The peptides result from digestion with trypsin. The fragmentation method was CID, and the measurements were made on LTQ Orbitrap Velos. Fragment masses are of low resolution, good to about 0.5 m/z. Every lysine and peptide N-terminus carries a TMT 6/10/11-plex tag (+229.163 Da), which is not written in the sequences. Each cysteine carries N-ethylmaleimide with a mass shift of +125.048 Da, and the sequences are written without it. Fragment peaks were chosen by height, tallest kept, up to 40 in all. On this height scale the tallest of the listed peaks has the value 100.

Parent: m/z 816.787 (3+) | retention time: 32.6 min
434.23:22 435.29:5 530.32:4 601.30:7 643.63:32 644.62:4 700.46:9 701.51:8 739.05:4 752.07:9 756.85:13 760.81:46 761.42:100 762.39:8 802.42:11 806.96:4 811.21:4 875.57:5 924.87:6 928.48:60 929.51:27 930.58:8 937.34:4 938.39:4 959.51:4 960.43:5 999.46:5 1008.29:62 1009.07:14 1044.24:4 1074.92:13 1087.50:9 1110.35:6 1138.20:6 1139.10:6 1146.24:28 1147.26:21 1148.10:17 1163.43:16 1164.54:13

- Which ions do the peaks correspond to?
  y4 (434.23); y9 (937.34); y11 (1163.43); y12^2 (760.81); y16^2 (960.43); y18^2 (1074.92); b3 (530.32); b4 (601.30); b5 (700.46); b7 (928.48); b8^2 (643.63); b10^2 (756.85); b11^2 (806.96); b15^2 (1008.29); b17^2 (1087.50); y12-H2O^2 (752.07); y4 iso1 (435.29); b7 iso1 (929.51); y11 iso1 (1164.54)

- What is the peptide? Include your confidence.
  ATQAVLDKPETLSSDASTR
Estimated confidence: 0.99

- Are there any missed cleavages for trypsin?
  No missed sites.

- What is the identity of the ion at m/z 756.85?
  Peak at m/z 756.85, assigned b10^2: the first 10 residues (ATQAVLDKPE), charge 2+.

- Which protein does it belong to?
  Very long-chain specific acyl-CoA dehydrogenase, mitochondrial (Acadvl, P50544), residues 45 to 63.